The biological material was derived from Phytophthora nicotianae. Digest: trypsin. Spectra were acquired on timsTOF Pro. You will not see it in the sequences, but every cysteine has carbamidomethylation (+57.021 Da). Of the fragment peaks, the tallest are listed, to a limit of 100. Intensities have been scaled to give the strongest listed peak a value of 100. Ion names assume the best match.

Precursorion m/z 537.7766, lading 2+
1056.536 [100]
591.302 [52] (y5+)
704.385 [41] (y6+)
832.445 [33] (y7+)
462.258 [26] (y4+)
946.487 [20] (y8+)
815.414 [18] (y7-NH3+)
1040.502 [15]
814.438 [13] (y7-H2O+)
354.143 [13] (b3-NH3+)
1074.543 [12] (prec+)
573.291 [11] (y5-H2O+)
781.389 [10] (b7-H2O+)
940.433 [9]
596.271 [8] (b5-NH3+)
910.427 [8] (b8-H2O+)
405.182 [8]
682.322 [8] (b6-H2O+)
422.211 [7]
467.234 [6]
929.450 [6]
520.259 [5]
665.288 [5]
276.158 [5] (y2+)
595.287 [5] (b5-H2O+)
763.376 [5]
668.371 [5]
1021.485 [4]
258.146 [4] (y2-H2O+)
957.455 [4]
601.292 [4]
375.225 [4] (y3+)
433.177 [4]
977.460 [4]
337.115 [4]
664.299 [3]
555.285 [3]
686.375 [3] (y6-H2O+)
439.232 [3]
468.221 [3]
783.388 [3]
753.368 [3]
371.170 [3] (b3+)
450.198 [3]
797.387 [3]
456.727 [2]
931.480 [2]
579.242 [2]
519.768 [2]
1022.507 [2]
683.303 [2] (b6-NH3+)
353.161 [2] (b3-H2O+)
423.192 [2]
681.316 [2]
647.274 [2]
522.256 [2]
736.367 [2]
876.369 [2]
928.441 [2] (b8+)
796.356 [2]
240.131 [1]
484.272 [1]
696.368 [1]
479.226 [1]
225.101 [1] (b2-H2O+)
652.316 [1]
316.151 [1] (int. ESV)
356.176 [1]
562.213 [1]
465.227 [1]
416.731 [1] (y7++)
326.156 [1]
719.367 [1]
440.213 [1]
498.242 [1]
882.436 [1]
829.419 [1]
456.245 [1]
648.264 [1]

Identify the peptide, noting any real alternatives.
QNQLESVEK 99%

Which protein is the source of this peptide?
ATP synthase F1, delta subunit (AM587_10004039, W2HKT2), residues 67 to 75.

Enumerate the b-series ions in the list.
b3 and b8.

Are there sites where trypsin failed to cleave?
No missed sites.